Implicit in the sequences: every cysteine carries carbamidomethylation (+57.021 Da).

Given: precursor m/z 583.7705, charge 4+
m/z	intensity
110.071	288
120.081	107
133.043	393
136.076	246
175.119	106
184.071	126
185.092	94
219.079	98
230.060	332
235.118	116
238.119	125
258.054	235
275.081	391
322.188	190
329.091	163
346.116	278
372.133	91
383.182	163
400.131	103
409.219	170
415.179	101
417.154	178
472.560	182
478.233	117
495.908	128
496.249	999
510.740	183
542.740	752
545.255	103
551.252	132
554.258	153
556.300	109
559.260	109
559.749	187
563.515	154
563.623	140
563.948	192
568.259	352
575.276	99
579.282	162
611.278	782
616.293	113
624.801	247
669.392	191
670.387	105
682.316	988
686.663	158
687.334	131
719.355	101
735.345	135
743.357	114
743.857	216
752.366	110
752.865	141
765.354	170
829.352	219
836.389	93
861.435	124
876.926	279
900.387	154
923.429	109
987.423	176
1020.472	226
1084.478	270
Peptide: CNAAYPHLAHLPSAM[+15.9949]ADSSFR
Match probability: 99%
Alternative assignments: none
Mods: oxidation on M15 | Monoisotopic mass: 2331.0525 Da | Precursor mass error: +0.2 ppm | Share of listed intensity explained: 81% | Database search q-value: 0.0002 | Precursor neutral mass: 2331.053 Da
Fragment matches:
y1: 175.119
y2: 322.188
y3: 409.219
y4: 496.249
y5: 611.278
y6: 682.316
y7: 829.352
y7 2+: 415.179
y8: 900.387
y9: 987.423
y10: 1084.478
y10 2+: 542.740
y16 2+: 876.926
y19 3+: 686.663
b2: 275.081
b3: 346.116
b4: 417.154
b10 2+: 568.259
b11 2+: 624.801
b13 3+: 478.233
b14 2+: 752.366
y7-CH4SO: 765.354
y7-CH4SO 2+: 383.182
y8-CH4SO: 836.389
y9-CH4SO: 923.429
y10-CH4SO: 1020.472
y10-CH4SO 2+: 510.740
b2-NH3: 258.054
b3-NH3: 329.091
b4-NH3: 400.131
b10-H2O 2+: 559.260
b10-NH3 2+: 559.749
b11-NH3 2+: 616.293
b14-H2O 2+: 743.357
b14-NH3 2+: 743.857
a1: 133.043
int. PS: 185.092
int. AM[+15.9949]: 219.079
int. PH: 235.118
int. PHLAH: 556.300
int. PHLAHL: 669.392
imm. H: 110.071
imm. F: 120.081
imm. Y: 136.076
int. PHLAHL isotope: 670.387
b14 2+ isotope: 752.865

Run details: The sample: run type: standard; material: synthetic tryptic peptide pool. Instrument = Orbitrap Fusion ETD; fragmentation = HCD. The sample consists of synthetic peptides.